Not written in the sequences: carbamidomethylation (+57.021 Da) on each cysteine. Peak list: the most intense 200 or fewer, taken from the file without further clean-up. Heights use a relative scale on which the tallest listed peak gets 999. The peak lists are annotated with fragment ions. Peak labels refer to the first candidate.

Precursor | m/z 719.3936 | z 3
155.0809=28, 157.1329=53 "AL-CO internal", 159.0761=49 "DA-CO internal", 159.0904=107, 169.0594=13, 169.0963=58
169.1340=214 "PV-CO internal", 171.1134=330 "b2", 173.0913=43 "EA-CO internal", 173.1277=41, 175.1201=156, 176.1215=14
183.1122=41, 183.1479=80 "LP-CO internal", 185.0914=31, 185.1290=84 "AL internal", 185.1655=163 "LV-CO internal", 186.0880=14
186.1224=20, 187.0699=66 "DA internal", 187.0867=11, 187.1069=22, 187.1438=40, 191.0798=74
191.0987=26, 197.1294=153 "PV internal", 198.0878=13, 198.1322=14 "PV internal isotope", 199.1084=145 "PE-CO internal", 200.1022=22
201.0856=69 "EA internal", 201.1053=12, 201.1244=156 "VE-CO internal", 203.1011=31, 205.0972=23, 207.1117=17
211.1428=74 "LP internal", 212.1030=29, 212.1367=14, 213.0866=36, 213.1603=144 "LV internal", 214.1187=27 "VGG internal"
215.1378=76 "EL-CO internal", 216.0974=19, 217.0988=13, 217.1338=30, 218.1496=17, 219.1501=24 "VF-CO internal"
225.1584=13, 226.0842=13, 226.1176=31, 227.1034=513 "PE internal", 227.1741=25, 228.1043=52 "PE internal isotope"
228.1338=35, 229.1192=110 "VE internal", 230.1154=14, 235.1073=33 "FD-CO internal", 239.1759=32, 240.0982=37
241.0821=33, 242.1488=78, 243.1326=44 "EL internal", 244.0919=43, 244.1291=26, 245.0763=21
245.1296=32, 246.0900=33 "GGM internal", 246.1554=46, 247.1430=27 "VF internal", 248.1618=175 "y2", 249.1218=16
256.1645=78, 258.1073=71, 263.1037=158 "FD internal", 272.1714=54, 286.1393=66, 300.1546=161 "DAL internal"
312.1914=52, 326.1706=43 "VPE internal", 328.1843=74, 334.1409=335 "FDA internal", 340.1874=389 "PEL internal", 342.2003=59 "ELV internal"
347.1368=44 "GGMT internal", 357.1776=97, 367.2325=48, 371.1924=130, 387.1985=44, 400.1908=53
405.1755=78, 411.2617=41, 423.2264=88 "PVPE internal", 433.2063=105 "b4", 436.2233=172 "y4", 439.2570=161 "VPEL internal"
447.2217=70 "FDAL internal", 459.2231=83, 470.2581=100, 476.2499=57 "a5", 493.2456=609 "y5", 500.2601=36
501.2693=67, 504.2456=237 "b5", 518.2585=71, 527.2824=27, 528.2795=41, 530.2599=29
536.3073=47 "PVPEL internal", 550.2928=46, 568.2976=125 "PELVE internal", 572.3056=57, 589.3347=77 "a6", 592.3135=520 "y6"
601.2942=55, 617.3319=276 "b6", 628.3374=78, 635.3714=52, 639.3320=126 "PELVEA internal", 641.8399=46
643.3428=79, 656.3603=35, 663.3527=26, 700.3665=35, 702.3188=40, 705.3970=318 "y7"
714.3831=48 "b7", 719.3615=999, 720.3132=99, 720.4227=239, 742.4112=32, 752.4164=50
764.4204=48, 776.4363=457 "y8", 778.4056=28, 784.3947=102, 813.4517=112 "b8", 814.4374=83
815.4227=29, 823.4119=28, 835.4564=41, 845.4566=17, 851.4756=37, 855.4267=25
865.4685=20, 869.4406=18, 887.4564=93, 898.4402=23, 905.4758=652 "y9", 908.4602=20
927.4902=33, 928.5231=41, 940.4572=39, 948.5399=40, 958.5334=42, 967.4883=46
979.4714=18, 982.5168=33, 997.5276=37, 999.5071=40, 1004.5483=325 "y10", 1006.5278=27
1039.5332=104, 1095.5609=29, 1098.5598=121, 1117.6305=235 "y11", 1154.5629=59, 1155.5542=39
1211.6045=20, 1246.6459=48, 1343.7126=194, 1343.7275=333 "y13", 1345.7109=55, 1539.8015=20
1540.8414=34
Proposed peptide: AVFDALPVPELVEALVGGMTK (0.99)
PTMs: none | Molecular formula: C99H162N22O29S | Calculated monoisotopic mass: 2155.1599 Da | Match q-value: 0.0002 | Observed mass: 2155.159 Da

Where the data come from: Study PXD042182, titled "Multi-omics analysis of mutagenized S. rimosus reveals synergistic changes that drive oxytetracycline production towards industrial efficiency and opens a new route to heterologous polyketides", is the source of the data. The sample comes from Streptomyces rimosus subsp. rimosus. The sample: material: cells. Protease: trypsin. The mass spectrometer used for acquisition was Q Exactive HF. Peaks come from MaxQuant's processed lists, in which most multiply charged fragments are given as 1+.